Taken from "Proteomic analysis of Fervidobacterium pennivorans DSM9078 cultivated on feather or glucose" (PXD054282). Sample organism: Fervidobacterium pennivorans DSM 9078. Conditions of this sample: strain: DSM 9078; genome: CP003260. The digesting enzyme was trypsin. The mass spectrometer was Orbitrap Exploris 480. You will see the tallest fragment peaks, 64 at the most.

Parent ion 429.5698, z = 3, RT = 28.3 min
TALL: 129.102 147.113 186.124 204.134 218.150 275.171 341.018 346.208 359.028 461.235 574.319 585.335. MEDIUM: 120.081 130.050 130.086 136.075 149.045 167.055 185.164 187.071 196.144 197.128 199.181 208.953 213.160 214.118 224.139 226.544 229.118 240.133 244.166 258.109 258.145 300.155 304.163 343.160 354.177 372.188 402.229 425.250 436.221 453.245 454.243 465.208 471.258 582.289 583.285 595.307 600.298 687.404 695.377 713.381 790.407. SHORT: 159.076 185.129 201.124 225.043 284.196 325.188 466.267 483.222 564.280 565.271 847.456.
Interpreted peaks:
  129.10 y1-H2O
  130.09 y1-NH3
  147.11 y1
  186.12 y2-H2O
  204.13 y2
  240.13 b2-H2O
  258.11 int. DAA
  258.15 b2
  275.17 y3
  300.16 int. IDA
  343.16 int. NVE
  346.21 y4
  354.18 b3-H2O
  372.19 b3
  453.25 b4-H2O
  461.24 y5
  471.26 b4
  574.32 y6
  582.29 b5-H2O
  600.30 b5
  687.40 y7
  695.38 b6-H2O
  713.38 b6
Shortlist:
  EKNVEIIDAAGK	99%
Theoretical neutral mass: 1285.6878 Da
Error: -0.2 ppm
Backbone bonds with an ion: 10 of 11
Protein: Amidohydrolase, imidazolonepropionase (Ferpe_0662, H9UB97)
Protein positions: 40-51
Organism: Fervidobacterium pennivorans
Stretches of unproven order: E1-K2